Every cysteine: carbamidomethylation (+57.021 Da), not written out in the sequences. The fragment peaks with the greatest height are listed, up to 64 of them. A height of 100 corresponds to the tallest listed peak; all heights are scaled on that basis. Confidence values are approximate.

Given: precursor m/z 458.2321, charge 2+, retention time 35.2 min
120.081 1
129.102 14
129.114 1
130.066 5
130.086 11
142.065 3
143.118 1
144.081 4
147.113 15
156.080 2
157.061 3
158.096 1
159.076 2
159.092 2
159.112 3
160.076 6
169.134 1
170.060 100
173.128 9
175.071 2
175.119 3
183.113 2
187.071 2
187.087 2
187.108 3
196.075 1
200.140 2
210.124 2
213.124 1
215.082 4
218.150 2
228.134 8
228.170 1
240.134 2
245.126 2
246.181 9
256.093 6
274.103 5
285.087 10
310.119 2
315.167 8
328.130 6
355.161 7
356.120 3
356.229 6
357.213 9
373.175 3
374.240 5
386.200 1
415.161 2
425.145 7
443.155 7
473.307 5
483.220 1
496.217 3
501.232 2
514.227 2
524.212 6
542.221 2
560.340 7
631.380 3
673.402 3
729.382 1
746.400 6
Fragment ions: no assignments
Candidate peptides: no confident match

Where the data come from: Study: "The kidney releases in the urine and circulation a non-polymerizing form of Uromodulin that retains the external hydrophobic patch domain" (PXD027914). Material from Homo sapiens was analysed. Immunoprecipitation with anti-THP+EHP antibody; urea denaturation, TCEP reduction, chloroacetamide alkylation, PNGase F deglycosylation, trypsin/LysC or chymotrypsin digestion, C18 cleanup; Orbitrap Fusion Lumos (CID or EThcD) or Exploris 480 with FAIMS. Experimental condition: material: urine; method: Orbitrap Exploris 480, FAIMS 3 compensation voltages, 180 min gradient. The peptides result from digestion with trypsin. The technique used to fragment the peptides was HCD.